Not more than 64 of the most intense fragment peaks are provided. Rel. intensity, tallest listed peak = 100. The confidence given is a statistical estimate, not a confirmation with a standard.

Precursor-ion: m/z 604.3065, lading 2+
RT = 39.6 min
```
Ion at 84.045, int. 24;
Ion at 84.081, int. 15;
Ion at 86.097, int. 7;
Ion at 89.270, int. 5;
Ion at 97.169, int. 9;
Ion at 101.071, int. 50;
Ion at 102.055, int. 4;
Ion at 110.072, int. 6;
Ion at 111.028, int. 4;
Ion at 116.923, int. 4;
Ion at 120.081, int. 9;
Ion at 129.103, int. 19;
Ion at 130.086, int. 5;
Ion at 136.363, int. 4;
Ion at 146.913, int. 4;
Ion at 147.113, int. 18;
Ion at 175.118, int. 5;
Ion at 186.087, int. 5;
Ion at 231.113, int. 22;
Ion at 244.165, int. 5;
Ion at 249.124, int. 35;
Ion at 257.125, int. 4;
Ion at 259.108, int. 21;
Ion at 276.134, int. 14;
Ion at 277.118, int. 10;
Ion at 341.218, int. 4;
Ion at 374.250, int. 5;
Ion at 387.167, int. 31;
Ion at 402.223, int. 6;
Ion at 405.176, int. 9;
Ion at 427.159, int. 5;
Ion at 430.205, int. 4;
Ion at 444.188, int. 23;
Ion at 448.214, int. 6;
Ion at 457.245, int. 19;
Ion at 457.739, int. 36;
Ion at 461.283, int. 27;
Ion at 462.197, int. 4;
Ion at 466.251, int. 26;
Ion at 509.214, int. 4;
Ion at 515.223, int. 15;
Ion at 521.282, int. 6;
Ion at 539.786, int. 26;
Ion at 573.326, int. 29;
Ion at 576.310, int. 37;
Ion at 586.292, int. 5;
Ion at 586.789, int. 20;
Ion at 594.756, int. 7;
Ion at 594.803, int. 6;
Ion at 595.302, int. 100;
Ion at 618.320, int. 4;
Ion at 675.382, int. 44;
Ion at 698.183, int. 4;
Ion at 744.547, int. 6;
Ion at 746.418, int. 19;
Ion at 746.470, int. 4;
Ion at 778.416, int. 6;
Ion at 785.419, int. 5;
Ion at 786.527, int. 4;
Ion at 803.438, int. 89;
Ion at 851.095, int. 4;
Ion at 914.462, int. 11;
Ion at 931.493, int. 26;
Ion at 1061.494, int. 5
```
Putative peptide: EFQGAVDSARK
Confidence: very high, 99%
Calculated monoisotopic mass: 1206.5993 Da; Mass error: -0.7 ppm; Matched intensity: 80%; Bond coverage: 9 of 10; Source protein: Clathrin heavy chain (Chc, P29742); Residues: 1237-1247; Observed mass: 1206.598 Da
What each peak is: 147.11 [y1] | 374.25 [y3] | 461.28 [y4] | 576.31 [y5] | 675.38 [y6] | 746.42 [y7] | 803.44 [y8] | 402.22 [y8++] | 931.49 [y9] | 466.25 [y9++] | 539.79 [y10++] | 277.12 [b2] | 405.18 [b3] | 462.20 [b4] | 1061.49 [b10] | 129.10 [y1-H2O] | 130.09 [y1-NH3] | 785.42 [y8-H2O] | 914.46 [y9-NH3] | 457.25 [y9-H2O++] | 457.74 [y9-NH3++] | 259.11 [b2-H2O] | 387.17 [b3-H2O] | 444.19 [b4-H2O] | 515.22 [b5-H2O] | 102.06 [a1] | 249.12 [a2] | 595.30 [precursor-H2O++] | 186.09 [internal QG] | 257.13 [internal QGA] | 276.13 [internal FQ] | 430.21 [internal DSAR] | 84.05 [imm. E-H2O] | 84.08 [imm. K-NH3] | 101.07 [imm. Q] | 120.08 [imm. F]

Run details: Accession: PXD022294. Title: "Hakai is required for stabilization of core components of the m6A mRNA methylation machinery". The sample analysed here came from Drosophila melanogaster. Sample details: strain: S2R+; material: cells; genotype: control knockdown (lacZ dsRNA). Digestion enzyme: trypsin. Run on Q Exactive Plus, fragmented with HCD.